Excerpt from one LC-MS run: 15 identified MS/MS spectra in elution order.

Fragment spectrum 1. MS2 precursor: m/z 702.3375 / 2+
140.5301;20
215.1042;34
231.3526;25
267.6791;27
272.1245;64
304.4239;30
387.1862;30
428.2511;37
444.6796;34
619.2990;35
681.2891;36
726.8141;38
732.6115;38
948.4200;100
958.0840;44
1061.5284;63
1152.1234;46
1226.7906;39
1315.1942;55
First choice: VDGAINTEAEQEK [90%]
Formula: C57H94N16O25 | Residues the ladder does not order: V1-D2, N6-K13
Peak assignments:
b2: 215.1042
b3: 272.1245
y3-NH3: 387.1862
y8: 948.4200
y9: 1061.5284

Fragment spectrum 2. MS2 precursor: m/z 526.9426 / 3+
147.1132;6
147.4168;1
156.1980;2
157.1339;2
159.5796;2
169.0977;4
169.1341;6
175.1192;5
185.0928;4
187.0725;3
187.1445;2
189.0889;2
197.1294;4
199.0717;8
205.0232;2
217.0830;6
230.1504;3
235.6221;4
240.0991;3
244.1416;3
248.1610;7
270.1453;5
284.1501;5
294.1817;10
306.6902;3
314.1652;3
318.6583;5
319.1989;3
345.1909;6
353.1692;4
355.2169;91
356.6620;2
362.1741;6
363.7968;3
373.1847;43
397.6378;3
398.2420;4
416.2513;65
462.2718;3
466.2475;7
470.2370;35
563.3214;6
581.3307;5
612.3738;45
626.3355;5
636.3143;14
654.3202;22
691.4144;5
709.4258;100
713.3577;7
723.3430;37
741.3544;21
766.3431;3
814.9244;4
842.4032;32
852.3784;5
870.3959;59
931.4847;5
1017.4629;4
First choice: RSEPPSSEPPVPATK [99%]
Formula: C68H111N19O24 | Residues the ladder does not order: R1-S2, P10-V11
Peak assignments:
y1: 147.1132
int(PA): 169.0977
int(PV-CO): 169.1341
int(PS): 185.0928
int(SE-CO): 189.0889
int(PV): 197.1294
int(SE-H2O): 199.0717
int(SE): 217.0830
y2-H2O: 230.1504
b4²⁺: 235.6221
b2: 244.1416
y2: 248.1610
int(PAT): 270.1453
b5²⁺: 284.1501
int(PPV): 294.1817
y6²⁺: 306.6902
b6-H2O²⁺: 318.6583
y3: 319.1989
a3: 345.1909
y7²⁺: 355.2169
b7-H2O²⁺: 362.1741
b3: 373.1847
y4-H2O: 398.2420
y4: 416.2513
int(PPVPA): 462.2718
b4: 470.2370
int(PPVPAT): 563.3214
y6: 612.3738
b6-H2O: 636.3143
b6: 654.3202
y7-H2O: 691.4144
y7: 709.4258
a7: 713.3577
b7-H2O: 723.3430
b7: 741.3544
a8: 842.4032
b8: 870.3959

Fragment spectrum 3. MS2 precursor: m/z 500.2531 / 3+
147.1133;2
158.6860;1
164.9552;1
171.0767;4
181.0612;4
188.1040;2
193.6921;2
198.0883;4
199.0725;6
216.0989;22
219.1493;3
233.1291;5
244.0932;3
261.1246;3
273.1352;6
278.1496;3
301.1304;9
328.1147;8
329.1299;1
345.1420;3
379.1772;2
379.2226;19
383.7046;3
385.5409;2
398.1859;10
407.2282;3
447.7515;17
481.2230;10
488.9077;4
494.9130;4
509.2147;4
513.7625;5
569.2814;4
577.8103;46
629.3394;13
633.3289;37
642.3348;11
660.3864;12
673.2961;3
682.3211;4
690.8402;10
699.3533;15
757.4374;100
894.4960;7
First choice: TNEPYHPPRPYK [99%]
Formula: C69H99N19O19 | Residues the ladder does not order: P4-Y5, P8-R9, P10-Y11
Peak assignments:
y1: 147.1133
a2: 188.1040
b2-H2O: 198.0883
b2-NH3: 199.0725
b2: 216.0989
int(PY-CO): 233.1291
int(NE): 244.0932
int(PY): 261.1246
int(YH-CO): 273.1352
int(YH): 301.1304
b3-NH3: 328.1147
b3: 345.1420
y6²⁺: 379.2226
y9³⁺: 385.5409
int(PYH): 398.1859
y3: 407.2282
y7²⁺: 447.7515
y9²⁺: 577.8103
y10-H2O²⁺: 633.3289
y10²⁺: 642.3348
y5: 660.3864
y11-NH3²⁺: 690.8402
y11²⁺: 699.3533
y6: 757.4374
y7: 894.4960

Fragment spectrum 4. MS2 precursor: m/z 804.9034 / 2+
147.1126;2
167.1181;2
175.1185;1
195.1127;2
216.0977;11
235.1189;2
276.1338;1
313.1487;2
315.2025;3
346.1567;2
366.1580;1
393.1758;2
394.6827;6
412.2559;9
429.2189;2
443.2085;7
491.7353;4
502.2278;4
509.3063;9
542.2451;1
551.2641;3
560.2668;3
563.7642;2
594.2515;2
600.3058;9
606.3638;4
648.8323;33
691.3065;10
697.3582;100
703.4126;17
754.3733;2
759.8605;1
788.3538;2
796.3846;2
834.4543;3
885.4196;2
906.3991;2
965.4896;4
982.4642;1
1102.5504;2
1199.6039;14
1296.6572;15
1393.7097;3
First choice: TNPPPHMMPPPPPAK [99%]
Formula: C73H113N19O18S2 | Residues the ladder does not order: P13-A14
Peak assignments:
y1: 147.1126
int(PP-CO): 167.1181
int(PP): 195.1127
b2: 216.0977
int(PH): 235.1189
b3: 313.1487
y3: 315.2025
int(PHM): 366.1580
b4-NH3: 393.1758
y4: 412.2559
b9²⁺: 502.2278
y5: 509.3063
b10-NH3²⁺: 542.2451
int(PPPHM): 560.2668
int(PPHMM): 594.2515
y11²⁺: 600.3058
y6: 606.3638
y12²⁺: 648.8323
int(PPPHMM): 691.3065
y13²⁺: 697.3582
y7: 703.4126
y14²⁺: 754.3733
precursor-NH3²⁺: 796.3846
y8: 834.4543
b8: 906.3991
y9: 965.4896
y10: 1102.5504
y11: 1199.6039
y12: 1296.6572
y13: 1393.7097

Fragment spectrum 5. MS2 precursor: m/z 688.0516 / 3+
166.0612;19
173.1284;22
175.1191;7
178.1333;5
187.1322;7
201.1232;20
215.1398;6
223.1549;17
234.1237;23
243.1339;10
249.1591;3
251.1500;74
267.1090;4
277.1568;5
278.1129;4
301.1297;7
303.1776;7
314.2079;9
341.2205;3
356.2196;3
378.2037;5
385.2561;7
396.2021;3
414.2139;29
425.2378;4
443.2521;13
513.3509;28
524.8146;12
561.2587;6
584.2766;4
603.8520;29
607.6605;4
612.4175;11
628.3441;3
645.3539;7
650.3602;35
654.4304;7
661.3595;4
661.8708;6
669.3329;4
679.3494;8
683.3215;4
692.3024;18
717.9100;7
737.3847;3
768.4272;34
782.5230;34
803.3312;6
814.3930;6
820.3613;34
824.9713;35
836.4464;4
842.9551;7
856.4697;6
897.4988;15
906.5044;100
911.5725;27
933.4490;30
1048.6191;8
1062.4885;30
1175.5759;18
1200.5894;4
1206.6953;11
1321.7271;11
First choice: LHYLTIDGTHEGLVPLRK [99%]
Formula: C94H152N26O26 | Residues the ladder does not order: G8-T9, P15-K18
Peak assignments:
int(LT): 215.1398
a2: 223.1549
int(YL-CO): 249.1591
b2: 251.1500
int(HE): 267.1090
int(YL): 277.1568
int(HY): 301.1297
int(YLT): 378.2037
b3-H2O: 396.2021
b3: 414.2139
int(LTID): 443.2521
y4: 513.3509
y9²⁺: 524.8146
y11²⁺: 603.8520
y5: 612.4175
b5: 628.3441
y17³⁺: 650.3602
y12²⁺: 661.3595
b12²⁺: 669.3329
y13²⁺: 717.9100
y14²⁺: 768.4272
y7: 782.5230
y15²⁺: 824.9713
b7: 856.4697
y16-H2O²⁺: 897.4988
y16²⁺: 906.5044
y8: 911.5725
y9: 1048.6191
y11: 1206.6953
y12: 1321.7271

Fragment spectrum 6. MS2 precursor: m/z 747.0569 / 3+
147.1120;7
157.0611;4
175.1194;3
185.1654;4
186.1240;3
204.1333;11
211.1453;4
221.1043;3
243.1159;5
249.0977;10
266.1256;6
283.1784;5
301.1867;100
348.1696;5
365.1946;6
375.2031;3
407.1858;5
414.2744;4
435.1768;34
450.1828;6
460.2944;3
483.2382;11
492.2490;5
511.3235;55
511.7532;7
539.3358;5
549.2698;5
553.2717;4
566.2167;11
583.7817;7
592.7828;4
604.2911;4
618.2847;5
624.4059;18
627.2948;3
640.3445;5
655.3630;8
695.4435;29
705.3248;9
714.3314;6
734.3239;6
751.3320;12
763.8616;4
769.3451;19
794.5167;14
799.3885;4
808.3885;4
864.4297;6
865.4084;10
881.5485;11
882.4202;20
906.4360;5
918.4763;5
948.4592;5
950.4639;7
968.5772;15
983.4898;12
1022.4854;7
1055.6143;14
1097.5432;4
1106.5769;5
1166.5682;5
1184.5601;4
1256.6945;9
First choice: QHVSTSELTGGSSSSVALPLPGK [99%]
Formula: C95H159N27O35 | Residues the ladder does not order: Q1-H2, S4-T5, S6-E7
Peak assignments:
y1: 147.1120
y2-H2O: 186.1240
y2: 204.1333
int(LP): 211.1453
b2-NH3: 249.0977
b2: 266.1256
y3-H2O: 283.1784
y3: 301.1867
b3-NH3: 348.1696
b3: 365.1946
y4: 414.2744
b9-H2O²⁺: 483.2382
b9²⁺: 492.2490
y5: 511.3235
b10-H2O²⁺: 511.7532
b11²⁺: 549.2698
b5: 553.2717
b12-H2O²⁺: 583.7817
b12²⁺: 592.7828
y6: 624.4059
b13-H2O²⁺: 627.2948
y7: 695.4435
b15-H2O²⁺: 714.3314
b7-H2O: 751.3320
b16-H2O²⁺: 763.8616
b7: 769.3451
y8: 794.5167
b17-H2O²⁺: 799.3885
b17²⁺: 808.3885
b8-H2O: 864.4297
b8-NH3: 865.4084
y9: 881.5485
b8: 882.4202
y10: 968.5772
b9: 983.4898
b10-H2O: 1022.4854
y11: 1055.6143
b11: 1097.5432
b12: 1184.5601
y14: 1256.6945

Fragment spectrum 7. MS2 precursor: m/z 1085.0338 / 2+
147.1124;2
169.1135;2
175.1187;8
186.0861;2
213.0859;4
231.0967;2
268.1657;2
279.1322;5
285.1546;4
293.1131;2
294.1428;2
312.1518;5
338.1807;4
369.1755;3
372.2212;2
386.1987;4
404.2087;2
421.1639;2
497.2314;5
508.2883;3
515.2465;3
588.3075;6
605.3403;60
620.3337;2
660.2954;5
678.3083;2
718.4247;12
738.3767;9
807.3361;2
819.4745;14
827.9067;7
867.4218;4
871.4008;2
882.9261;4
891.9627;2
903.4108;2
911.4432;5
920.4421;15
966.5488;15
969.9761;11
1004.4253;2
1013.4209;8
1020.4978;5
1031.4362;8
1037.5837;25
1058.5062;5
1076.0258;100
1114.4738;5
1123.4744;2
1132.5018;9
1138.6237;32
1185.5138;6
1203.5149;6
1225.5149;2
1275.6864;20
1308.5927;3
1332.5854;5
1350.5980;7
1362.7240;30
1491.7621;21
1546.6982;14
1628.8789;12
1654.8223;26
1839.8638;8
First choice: ETVGQYESHTAFTLPGLYR [99%]
Formula: C98H145N25O31 | Residues the ladder does not order: G4-Q5, G16-L17
Peak assignments:
y1: 175.1187
int(GQ): 186.0861
b2-H2O: 213.0859
b2: 231.0967
int(LPG): 268.1657
int(VGQ): 285.1546
int(YE): 293.1131
b3-H2O: 312.1518
y2: 338.1807
b4-H2O: 369.1755
b5-H2O: 497.2314
y4: 508.2883
b5: 515.2465
y5-NH3: 588.3075
y5: 605.3403
b6-H2O: 660.2954
b6: 678.3083
y6: 718.4247
b7: 807.3361
y7: 819.4745
y14²⁺: 827.9067
y15-H2O²⁺: 882.9261
y16-H2O²⁺: 911.4432
y16²⁺: 920.4421
y8: 966.5488
y17²⁺: 969.9761
b9-H2O: 1013.4209
y18²⁺: 1020.4978
b9: 1031.4362
y9: 1037.5837
precursor-H2O²⁺: 1076.0258
b10-H2O: 1114.4738
b10: 1132.5018
y10: 1138.6237
b11-H2O: 1185.5138
b11: 1203.5149
y11: 1275.6864
b12-H2O: 1332.5854
b12: 1350.5980
y12: 1362.7240
y13: 1491.7621
b14-H2O: 1546.6982
y14: 1654.8223

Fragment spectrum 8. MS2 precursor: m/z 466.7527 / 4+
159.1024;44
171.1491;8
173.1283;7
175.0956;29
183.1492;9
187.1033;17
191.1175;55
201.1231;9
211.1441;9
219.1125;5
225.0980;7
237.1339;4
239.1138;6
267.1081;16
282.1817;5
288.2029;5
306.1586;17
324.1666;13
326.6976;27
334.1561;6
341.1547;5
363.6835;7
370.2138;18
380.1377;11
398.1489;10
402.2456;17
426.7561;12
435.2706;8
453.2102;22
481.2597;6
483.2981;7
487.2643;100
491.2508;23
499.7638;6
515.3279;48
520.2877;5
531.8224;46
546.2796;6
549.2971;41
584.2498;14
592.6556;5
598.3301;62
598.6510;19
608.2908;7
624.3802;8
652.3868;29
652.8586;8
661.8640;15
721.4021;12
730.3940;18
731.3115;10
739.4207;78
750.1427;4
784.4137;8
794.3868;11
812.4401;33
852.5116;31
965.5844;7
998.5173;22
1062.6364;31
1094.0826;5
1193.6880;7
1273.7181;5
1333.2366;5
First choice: AFSVHEMPLLSHLNIR [99%]
Formula: C84H134N24O22S | Residues the ladder does not order: A1-F2, I15-R16
Peak assignments:
int(LS-CO): 173.1283
int(PL-CO): 183.1492
a2: 191.1175
int(LS): 201.1231
int(PL): 211.1441
b2: 219.1125
int(SH): 225.0980
int(VH): 237.1339
int(HE-CO): 239.1138
int(HE): 267.1081
y2: 288.2029
int(SVH): 324.1666
y5²⁺: 326.6976
y6²⁺: 370.2138
int(HEM-H2O): 380.1377
int(HEM): 398.1489
y3: 402.2456
y7²⁺: 426.7561
int(SVHE): 453.2102
y8²⁺: 483.2981
y12³⁺: 487.2643
y4: 515.3279
y13³⁺: 520.2877
y9²⁺: 531.8224
y14³⁺: 549.2971
y5: 652.3868
y11-H2O²⁺: 652.8586
y11²⁺: 661.8640
y6-H2O: 721.4021
y12²⁺: 730.3940
y6: 739.4207
y7: 852.5116
y8: 965.5844
y9: 1062.6364
y10: 1193.6880

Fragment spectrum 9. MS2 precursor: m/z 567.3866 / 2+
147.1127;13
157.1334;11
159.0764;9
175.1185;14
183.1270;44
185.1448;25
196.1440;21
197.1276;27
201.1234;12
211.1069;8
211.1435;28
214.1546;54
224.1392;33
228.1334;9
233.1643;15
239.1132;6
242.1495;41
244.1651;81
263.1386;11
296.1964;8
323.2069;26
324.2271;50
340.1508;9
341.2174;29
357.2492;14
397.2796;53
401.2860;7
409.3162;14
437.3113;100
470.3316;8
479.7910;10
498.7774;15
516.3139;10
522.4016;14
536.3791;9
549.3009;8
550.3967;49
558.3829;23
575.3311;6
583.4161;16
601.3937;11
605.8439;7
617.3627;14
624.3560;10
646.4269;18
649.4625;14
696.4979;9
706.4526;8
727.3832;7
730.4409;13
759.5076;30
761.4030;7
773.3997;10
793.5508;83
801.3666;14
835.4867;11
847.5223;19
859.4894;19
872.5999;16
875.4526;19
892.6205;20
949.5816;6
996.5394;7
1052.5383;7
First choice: QLVPLLLIPK [99%]
Formula: C56H100N12O12 | Residues the ladder does not order: Q1-L2
Peak assignments:
y1: 147.1127
int(VP): 197.1276
int(PL): 211.1435
a2: 214.1546
b2-H2O: 224.1392
b2: 242.1495
y2: 244.1651
b3-H2O: 323.2069
int(PLL): 324.2271
b3: 341.2174
y3: 357.2492
y7²⁺: 397.2796
int(PLLL): 437.3113
y4: 470.3316
int(PLLLI): 550.3967
precursor-H2O²⁺: 558.3829
y5: 583.4161
b6-H2O: 646.4269
y6: 696.4979
b7-H2O: 759.5076
y7: 793.5508
b8-H2O: 872.5999
y8: 892.6205

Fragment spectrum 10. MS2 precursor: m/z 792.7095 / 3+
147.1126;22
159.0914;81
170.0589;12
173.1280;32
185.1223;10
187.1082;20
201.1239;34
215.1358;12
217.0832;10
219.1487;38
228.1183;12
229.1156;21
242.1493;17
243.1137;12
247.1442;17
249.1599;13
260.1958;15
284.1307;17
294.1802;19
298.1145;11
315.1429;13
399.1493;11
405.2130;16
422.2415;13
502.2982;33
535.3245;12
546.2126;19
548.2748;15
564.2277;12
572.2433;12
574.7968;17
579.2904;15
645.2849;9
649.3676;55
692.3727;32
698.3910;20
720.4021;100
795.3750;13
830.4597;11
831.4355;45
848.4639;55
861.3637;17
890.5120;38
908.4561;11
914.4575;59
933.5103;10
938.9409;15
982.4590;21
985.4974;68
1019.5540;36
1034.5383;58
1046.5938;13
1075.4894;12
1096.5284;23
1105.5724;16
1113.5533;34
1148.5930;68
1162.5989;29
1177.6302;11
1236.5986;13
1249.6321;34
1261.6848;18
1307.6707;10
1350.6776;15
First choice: VFDDSVESFTSGAWQAFGNALK [99%]
Formula: C108H154N26O35 | Residues the ladder does not order: V1-F2, D3-S5, V6-F9, G18-A20
Peak assignments:
y1: 147.1126
imm(W): 159.0914
int(SV): 187.1082
int(ES): 217.0832
a2: 219.1487
b2: 247.1442
y2: 260.1958
int(WQ): 315.1429
y5: 502.2982
b5-H2O: 546.2126
b5: 564.2277
b6-H2O: 645.2849
y6: 649.3676
y7: 720.4021
y8-NH3: 831.4355
y8: 848.4639
b8-H2O: 861.3637
y9: 1034.5383
y10: 1105.5724
y11: 1162.5989
y12: 1249.6321
y13: 1350.6776

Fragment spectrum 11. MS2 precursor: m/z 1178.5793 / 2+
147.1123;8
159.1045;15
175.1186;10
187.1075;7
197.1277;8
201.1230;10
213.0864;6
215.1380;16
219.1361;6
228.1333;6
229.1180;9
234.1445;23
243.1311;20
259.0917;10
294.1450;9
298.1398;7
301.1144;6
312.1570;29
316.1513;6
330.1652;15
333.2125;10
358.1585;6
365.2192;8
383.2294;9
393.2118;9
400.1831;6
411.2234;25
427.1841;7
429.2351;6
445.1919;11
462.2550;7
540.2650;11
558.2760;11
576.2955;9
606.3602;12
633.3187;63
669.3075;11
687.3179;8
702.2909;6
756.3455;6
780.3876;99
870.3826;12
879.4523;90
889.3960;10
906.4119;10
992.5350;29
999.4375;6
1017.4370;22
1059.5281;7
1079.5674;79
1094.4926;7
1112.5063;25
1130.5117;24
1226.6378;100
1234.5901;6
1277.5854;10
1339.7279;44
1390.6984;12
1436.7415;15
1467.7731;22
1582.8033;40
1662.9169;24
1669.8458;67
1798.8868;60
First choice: ELSVEESDQLFSIVFGNEVSK [99%]
Formula: C104H162N24O38 | Residues the ladder does not order: E1-L2
Peak assignments:
y1: 147.1123
int(SV): 187.1075
int(LS): 201.1230
a2: 215.1380
int(VE): 229.1180
y2: 234.1445
b2: 243.1311
int(EE): 259.0917
int(SVE-H2O): 298.1398
int(GNE): 301.1144
b3-H2O: 312.1570
int(SVE): 316.1513
b3: 330.1652
y3: 333.2125
int(VEE): 358.1585
int(GNEV): 400.1831
b4-H2O: 411.2234
b4: 429.2351
int(SVEE): 445.1919
y4: 462.2550
b5-H2O: 540.2650
b5: 558.2760
y5: 576.2955
y6: 633.3187
b6-H2O: 669.3075
b6: 687.3179
b7-H2O: 756.3455
y7: 780.3876
y8: 879.4523
y9: 992.5350
b9-H2O: 999.4375
b9: 1017.4370
y10: 1079.5674
b10-H2O: 1112.5063
b10: 1130.5117
y11: 1226.6378
b11: 1277.5854
y12: 1339.7279
y13: 1467.7731
y14: 1582.8033
y15: 1669.8458
y16: 1798.8868

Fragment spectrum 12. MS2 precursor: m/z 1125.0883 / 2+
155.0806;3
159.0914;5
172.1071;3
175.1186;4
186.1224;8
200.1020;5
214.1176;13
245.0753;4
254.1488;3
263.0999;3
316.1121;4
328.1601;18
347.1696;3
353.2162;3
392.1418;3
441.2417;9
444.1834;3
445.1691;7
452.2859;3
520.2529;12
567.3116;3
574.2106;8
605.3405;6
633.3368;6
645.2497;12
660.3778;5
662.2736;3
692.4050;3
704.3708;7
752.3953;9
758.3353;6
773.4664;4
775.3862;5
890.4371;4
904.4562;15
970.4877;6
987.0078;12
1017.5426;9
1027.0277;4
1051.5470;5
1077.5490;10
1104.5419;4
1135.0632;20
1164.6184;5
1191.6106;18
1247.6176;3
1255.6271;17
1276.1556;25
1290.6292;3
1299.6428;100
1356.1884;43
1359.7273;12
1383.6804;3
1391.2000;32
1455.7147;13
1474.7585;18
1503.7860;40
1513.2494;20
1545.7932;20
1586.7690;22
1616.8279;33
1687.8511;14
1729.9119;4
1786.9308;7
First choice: LYWGIAADGSVVISDDLDVIK [90%]
Formula: C103H161N23O33 | Residues the ladder does not order: L1-Y2, G9-V12, S14-K21
Peak assignments:
imm(W): 159.0914
b4: 520.2529
a5: 605.3405
b5: 633.3368
b6: 704.3708
b8: 890.4371
y8: 904.4562
y19²⁺: 987.0078
y9: 1017.5426
y13: 1359.7273
y14: 1474.7585
y15: 1545.7932
y16: 1616.8279
y17: 1729.9119
y18: 1786.9308

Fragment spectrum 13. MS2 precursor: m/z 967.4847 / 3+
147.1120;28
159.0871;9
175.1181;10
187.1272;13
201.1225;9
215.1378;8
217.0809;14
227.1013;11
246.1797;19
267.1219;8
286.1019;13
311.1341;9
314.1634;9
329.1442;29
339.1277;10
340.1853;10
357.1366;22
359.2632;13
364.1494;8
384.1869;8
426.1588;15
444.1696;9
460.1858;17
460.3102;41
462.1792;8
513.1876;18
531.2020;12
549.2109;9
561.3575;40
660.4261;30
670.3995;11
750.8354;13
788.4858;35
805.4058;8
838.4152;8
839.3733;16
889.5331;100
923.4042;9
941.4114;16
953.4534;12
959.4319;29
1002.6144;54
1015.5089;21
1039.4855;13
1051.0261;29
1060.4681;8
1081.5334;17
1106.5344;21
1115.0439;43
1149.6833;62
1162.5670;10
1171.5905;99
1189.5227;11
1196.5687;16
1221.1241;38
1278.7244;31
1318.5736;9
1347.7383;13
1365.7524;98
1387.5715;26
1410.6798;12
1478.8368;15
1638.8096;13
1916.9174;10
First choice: VDNMVIQAIFMLDTLDKDINSFAMR [99%]
Formula: C127H206N32O39S3 | Residues the ladder does not order: V1-N3, F10-M11, L12-D13, T14-L15, I19-M24
Peak assignments:
y1: 175.1181
b3-H2O: 311.1341
b3: 329.1442
b4: 460.1858
y7: 838.4152
y8: 953.4534
y17²⁺: 1015.5089
y18²⁺: 1051.0261
y9: 1081.5334
y19-NH3²⁺: 1106.5344
y19²⁺: 1115.0439
y20²⁺: 1171.5905
y10: 1196.5687
y21²⁺: 1221.1241
y12: 1410.6798
y14: 1638.8096
y16: 1916.9174

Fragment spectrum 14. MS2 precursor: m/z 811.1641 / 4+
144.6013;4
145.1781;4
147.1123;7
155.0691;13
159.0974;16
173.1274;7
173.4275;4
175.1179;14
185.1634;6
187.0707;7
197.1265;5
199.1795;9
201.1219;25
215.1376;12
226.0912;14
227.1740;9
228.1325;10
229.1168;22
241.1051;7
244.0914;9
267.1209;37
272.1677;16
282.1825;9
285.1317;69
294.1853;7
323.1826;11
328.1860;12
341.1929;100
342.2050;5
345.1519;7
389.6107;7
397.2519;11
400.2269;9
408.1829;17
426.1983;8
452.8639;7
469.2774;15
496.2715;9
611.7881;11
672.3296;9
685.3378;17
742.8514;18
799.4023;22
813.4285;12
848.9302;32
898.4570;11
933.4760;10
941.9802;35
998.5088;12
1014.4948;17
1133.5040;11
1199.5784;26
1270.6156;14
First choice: ENVTVEFGEQILSVVIDVAGEEAYHLQPR [99%]
Formula: C144H225N37O48 | Protein's organism: Arabidopsis thaliana | Residues the ladder does not order: E1-N2, V3-T4, V5-E6, F7-Q10, G20-A23, Y24-L26
Peak assignments:
y1: 175.1179
int(VAG): 228.1325
b2: 244.0914
y2: 272.1677
int(VID): 328.1860
y3: 400.2269
b4-H2O: 426.1983
b6: 672.3296
y12²⁺: 685.3378
y13²⁺: 742.8514
y14²⁺: 799.4023
y6: 813.4285
y15²⁺: 848.9302
y16²⁺: 898.4570
y25³⁺: 933.4760
y17²⁺: 941.9802
y18²⁺: 998.5088
b10: 1133.5040
y10: 1199.5784
y11: 1270.6156

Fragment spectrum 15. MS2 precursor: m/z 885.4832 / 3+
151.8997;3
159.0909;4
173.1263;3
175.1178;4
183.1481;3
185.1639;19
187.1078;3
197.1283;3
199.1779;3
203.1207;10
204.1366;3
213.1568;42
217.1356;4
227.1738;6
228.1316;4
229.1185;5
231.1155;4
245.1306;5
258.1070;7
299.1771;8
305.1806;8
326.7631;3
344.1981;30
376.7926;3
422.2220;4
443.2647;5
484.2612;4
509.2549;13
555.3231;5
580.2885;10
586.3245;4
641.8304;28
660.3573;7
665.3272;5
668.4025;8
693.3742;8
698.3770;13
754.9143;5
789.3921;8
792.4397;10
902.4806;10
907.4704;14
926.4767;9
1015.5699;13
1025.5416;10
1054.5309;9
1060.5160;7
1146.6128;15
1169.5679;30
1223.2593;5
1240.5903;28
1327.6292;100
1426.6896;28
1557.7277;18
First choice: RIDVAIEEVQELIMLLENQITGK [99%]
Formula: C116H200N30O38S | Residues the ladder does not order: R1-A5, Q10-E11, N18-I20, G22-K23
Peak assignments:
y2-NH3: 187.1078
y2: 204.1366
y3: 305.1806
b5: 555.3231
b11²⁺: 641.8304
y6: 660.3573
b6: 668.4025
b12²⁺: 698.3770
b13²⁺: 754.9143
y7: 789.3921
y8: 902.4806
b8: 926.4767
y9: 1015.5699
b9: 1025.5416
y10: 1146.6128

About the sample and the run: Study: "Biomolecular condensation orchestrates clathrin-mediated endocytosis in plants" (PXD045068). The specimen is from Arabidopsis thaliana. Proteins were proteolysed with trypsin. Acquisition instrument: Q Exactive.